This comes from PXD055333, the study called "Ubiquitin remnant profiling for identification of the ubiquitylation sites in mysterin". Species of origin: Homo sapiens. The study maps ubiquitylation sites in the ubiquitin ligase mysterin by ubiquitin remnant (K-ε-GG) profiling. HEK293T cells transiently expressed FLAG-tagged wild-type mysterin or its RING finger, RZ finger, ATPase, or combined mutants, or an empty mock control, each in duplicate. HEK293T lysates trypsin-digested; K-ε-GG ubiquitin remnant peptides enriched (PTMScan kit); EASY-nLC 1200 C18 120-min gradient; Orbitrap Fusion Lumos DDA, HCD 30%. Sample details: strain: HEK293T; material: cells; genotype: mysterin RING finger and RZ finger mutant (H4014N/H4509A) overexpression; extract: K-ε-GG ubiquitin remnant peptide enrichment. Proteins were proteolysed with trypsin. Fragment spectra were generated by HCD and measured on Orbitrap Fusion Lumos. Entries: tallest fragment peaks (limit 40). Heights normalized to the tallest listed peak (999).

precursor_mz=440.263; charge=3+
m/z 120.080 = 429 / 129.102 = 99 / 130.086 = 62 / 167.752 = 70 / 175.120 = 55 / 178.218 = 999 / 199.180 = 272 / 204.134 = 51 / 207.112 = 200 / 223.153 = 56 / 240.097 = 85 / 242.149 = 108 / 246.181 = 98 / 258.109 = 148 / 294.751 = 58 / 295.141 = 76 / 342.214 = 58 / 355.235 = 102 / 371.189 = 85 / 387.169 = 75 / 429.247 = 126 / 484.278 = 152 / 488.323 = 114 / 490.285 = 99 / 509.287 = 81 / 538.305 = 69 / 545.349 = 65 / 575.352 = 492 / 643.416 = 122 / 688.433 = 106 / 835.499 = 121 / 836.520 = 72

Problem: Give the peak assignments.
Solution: y2 at 246.181, y3 at 488.323, y4 at 575.352, y5 at 688.433, y6 at 835.499, b3 at 355.235, b4 at 484.278, y1-H2O at 129.102, y1-NH3 at 130.086, a2 at 199.180, int(QE-H2O) at 240.097, int(IQ) at 242.149, int(QE) at 258.109, int(K(gg)V) at 342.214, int(SK(gg)V) at 429.247, immonium F at 120.080

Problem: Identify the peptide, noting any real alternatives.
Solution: IIQEFLSK(gg)VK
Confidence: very high

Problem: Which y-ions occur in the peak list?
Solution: y2, y3, y4, y5 and y6.

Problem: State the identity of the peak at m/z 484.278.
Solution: Assignment for m/z 484.278: b4, i.e. the first 4 residues (IIQE), charge 1+.